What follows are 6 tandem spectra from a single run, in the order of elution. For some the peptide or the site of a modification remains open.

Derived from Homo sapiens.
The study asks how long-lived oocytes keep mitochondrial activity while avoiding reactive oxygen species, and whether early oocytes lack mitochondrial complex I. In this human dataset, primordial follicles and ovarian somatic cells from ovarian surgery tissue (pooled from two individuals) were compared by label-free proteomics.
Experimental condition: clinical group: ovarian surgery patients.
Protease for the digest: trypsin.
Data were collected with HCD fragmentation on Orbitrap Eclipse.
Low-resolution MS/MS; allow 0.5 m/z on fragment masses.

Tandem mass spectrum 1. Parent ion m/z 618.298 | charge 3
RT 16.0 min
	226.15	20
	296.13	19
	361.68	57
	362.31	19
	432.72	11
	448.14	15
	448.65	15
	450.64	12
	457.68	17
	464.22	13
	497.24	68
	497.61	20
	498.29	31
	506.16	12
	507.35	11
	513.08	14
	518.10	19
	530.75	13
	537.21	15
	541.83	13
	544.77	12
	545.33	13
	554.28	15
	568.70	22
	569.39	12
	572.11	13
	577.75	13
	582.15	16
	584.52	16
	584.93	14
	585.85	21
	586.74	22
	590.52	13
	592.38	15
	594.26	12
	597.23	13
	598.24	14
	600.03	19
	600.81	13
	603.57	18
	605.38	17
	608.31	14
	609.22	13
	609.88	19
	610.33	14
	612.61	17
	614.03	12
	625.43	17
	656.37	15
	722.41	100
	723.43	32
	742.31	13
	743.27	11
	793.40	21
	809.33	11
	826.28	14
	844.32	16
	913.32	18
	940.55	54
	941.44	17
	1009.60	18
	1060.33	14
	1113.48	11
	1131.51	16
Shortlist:
* TPGNGDGGSTSEAPQPPRK: near certain
Labelled peaks: 361.68: y(6)(2+) | 497.24: y(4) | 530.75: b(12)(2+) | 584.93: y(18)(3+) | 612.61: parent-H2O(3+) | 625.43: y(5) | 656.37: b(8) or y(13)(2+) | 722.41: y(6) | 723.43: y(6)+i | 742.31: y(15)(2+) | 793.40: y(7) | 844.32: b(10) | 1009.60: y(9) | 1060.33: b(12) | 1131.51: b(13)

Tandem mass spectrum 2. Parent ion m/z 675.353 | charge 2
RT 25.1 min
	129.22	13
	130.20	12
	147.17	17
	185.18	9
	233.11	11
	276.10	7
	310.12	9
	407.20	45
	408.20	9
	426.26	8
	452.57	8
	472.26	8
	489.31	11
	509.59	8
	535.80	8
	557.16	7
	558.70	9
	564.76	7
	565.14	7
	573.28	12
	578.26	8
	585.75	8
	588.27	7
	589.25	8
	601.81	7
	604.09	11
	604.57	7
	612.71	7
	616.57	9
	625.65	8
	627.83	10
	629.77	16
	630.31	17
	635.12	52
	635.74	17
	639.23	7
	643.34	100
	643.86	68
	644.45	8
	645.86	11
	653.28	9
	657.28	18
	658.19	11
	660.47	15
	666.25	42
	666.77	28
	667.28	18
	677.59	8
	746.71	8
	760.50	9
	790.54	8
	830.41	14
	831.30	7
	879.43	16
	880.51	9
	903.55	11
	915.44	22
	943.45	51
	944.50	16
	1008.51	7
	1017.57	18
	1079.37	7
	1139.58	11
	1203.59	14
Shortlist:
* M[+15.9949]GQNLNRIPYK: near certain
Labelled peaks: 147.17: y(1) | 310.12: y(2) | 407.20: y(3) | 408.20: y(3)+i | 452.57: y(7)(2+) | 472.26: b(8)(2+) | 573.28: y(9)(2+) | 601.81: y(10)(2+) | 657.28: b(6)-NH3 | 666.25: parent-H2O(2+) | 790.54: y(6) | 830.41: b(7) | 831.30: b(7)+i | 903.55: y(7) | 915.44: a(8) | 943.45: b(8) | 944.50: b(8)+i | 1017.57: y(8) | 1203.59: b(10)

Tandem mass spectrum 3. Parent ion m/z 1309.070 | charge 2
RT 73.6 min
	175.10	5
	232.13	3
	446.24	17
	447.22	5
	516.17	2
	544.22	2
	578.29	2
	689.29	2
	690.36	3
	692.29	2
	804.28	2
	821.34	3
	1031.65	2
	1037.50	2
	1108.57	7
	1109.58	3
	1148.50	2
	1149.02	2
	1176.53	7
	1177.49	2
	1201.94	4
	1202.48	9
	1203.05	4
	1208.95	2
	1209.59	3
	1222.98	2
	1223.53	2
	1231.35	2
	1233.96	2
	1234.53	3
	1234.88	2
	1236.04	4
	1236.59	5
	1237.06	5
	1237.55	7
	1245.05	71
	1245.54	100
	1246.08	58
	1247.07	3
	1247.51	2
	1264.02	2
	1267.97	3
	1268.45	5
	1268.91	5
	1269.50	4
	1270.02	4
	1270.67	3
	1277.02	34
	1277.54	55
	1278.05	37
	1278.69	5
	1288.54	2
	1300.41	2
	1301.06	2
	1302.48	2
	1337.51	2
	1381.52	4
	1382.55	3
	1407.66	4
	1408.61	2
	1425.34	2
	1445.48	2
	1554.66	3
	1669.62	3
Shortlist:
* [-17.0265]-QM[+15.9949]REM[+15.9949]EENFAVEAANYQDTIGR: very likely
Labelled peaks: 175.10: y(1) | 232.13: y(2) | 446.24: y(4) | 447.22: y(4)+i | 516.17: a(4) | 689.29: y(6) | 1037.50: y(9) | 1108.57: y(10) | 1109.58: y(10)+i | 1237.55: y(11) | 1407.66: y(13) | 1408.61: y(13)+i | 1554.66: y(14)

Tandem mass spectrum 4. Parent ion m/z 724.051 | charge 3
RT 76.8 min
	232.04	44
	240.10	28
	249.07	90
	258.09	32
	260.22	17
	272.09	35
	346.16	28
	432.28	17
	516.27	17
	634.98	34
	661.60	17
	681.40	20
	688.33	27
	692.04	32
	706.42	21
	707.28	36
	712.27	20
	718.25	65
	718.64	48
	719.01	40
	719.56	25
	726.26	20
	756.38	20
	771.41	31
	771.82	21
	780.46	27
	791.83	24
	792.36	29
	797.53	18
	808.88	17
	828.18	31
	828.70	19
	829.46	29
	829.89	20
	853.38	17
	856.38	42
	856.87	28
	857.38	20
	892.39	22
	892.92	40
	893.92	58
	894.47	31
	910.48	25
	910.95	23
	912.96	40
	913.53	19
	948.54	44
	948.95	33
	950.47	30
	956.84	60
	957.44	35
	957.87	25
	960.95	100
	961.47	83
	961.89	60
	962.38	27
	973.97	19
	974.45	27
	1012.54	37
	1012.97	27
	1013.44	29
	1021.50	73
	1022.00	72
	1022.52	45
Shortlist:
* KEEELQAALARLDDEIAQK: near certain
Labelled peaks: 240.10: b(2)-H2O | 258.09: b(2) | 346.16: y(3) | 516.27: b(4) | 707.28: y(13)(2+) | 718.25: parent-H2O(3+) | 771.41: y(14)(2+) | 792.36: b(14)(2+) | 828.18: y(15)(2+) | 856.38: b(15)(2+) | 892.92: y(16)(2+) | 912.96: b(16)(2+) | 948.54: b(17)(2+) | 956.84: y(17)(2+) | 1012.54: b(9) or b(18)(2+) | 1021.50: y(18)(2+)

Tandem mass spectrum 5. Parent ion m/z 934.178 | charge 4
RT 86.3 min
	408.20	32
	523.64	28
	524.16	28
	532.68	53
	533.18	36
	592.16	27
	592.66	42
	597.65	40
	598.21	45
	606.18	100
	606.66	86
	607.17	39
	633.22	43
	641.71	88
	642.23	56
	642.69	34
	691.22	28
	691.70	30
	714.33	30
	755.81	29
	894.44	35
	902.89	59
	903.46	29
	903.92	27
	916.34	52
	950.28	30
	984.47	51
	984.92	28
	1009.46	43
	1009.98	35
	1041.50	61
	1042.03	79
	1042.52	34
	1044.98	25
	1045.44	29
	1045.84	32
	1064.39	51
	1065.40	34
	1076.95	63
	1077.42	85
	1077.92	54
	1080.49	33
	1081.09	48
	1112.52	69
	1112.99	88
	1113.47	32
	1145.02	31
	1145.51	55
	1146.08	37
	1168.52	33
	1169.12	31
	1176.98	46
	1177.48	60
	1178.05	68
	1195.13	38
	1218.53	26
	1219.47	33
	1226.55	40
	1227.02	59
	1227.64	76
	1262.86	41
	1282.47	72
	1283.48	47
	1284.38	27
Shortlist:
* QMREM[+15.9949]EENFAVEAANYQDTIGRLQDEIQNM[+15.9949]K: toss-up
* QM[+15.9949]REMEENFAVEAANYQDTIGRLQDEIQNM[+15.9949]K: toss-up
Same sequence; the site is what is uncertain.
Labelled peaks (best match): 408.20: y(3) | 691.22: b(11)(2+) | 755.81: b(12)(2+) | 902.89: y(15)(2+) | 950.28: b(7) | 984.47: y(16)(2+) | 1041.50: y(17)(2+) | 1064.39: b(8) | 1065.40: b(8)+i | 1077.42: y(18)(2+) | 1112.99: y(19)(2+) | 1177.48: y(20)(2+) | 1227.02: y(21)(2+) | 1282.47: b(10) | 1283.48: b(10)+i

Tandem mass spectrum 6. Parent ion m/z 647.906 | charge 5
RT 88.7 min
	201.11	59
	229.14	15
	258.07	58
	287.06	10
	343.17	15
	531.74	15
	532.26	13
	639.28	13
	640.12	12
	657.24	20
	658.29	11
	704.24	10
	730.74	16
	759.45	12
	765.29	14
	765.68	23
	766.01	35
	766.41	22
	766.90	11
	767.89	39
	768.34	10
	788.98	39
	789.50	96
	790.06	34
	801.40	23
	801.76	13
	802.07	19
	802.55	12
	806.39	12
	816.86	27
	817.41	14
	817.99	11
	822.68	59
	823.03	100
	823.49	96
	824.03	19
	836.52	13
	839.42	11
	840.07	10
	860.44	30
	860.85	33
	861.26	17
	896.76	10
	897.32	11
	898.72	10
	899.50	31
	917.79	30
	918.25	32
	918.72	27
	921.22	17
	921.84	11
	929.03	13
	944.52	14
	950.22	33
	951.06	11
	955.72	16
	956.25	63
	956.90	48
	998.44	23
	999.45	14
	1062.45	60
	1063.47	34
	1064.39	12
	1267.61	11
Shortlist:
* AADLNGDLTATREEFTAFLHPEEFEHM[+15.9949]K: very likely
Labelled peaks: 258.07: b(3) | 343.17: a(4) | 531.74: y(8)(2+) | 639.28: b(7)-H2O | 657.24: b(7) | 765.68: y(18)(3+) or y(12)(2+) | 823.03: y(20)(3+) | 836.52: y(6) | 860.85: y(21)(3+) | 917.79: y(23)(3+) | 1062.45: y(8) | 1063.47: y(8)+i